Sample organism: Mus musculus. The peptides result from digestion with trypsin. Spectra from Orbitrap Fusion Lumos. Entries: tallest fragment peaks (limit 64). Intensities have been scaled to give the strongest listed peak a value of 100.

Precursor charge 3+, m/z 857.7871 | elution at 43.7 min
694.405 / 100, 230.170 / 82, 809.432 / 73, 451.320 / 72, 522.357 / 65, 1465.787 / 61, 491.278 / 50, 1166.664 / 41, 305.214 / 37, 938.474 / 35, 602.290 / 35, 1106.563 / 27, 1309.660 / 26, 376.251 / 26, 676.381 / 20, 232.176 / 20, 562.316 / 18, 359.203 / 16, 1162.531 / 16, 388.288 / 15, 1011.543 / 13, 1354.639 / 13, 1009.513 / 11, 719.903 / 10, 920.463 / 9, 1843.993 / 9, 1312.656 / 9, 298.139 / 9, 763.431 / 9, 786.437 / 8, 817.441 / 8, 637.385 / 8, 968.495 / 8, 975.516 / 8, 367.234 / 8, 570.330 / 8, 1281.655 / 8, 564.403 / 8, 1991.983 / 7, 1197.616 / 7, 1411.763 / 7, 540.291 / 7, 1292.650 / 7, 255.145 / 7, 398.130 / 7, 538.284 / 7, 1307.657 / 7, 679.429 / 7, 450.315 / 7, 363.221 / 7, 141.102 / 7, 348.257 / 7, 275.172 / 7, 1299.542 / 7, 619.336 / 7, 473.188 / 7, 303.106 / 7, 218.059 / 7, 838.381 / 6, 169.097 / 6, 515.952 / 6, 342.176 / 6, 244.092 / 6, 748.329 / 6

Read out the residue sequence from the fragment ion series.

The precursor ion at m/z 857.7871 carries charge 3+, so its neutral mass is 2570.339 Da.

y ladder as read from the C-terminus, with water plus a proton (19.018) as the base:
y1 451.320: +432.302 = K(+304.21)
y2 522.357: +71.037 = A
y3 637.385: +115.028 = D
y4 694.405: +57.020 = G
y5 809.432: +115.027 = possibly D
y6 938.474: +129.042 = E
y7 1009.513: +71.039 = A
y8 1106.563: +97.050 = P
Going from the last y ion to the whole peptide (MH+): 1464.78 = a gap of unknown composition

Take a proton (1.007) as the start and read the b series from the N-terminus:
b1 376.251: +375.244 = A with the terminal +304.21
b2 491.278: +115.027 = D
b3 562.316: +71.038 = A
b4 619.336: +57.020 = G
b6 1166.664: +547.328 = a mass that would fit D + K(+304.21)
b(n) 1465.787: +299.123 = a gap of unknown composition

These steps get as far as (tmtpro)-ADAG<547.328><299.123>PAE<115.027>GDAK(tmtpro), leaving the gaps open.

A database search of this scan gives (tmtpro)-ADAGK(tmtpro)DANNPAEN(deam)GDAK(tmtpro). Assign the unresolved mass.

The gap of 547.328 is K(tmtpro)D, calculated 547.329.
The gap of 299.123 is ANN, calculated 299.123.
The gap of 115.027 is N(deam), calculated 115.027.
Total: 2570.339 Da calculated, 2570.339 Da from the precursor.

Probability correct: 99%
Peak labels: 451.320 y1, 522.357 y2, 637.385 y3, 694.405 y4, 809.432 y5, 938.474 y6, 1009.513 y7, 1106.563 y8, 376.251 b1, 491.278 b2, 562.316 b3, 619.336 b4, 1166.664 b6, 676.381 b8^2, 1465.787 b9, 817.441 b11^2, 920.463 y6-18, 602.290 y9-17^2, 968.495 y13-17^2, 348.257 a1, 141.102 int PA-28, 169.097 int PA, 244.092 int DAG, 298.139 int PAE, 305.214 intact tag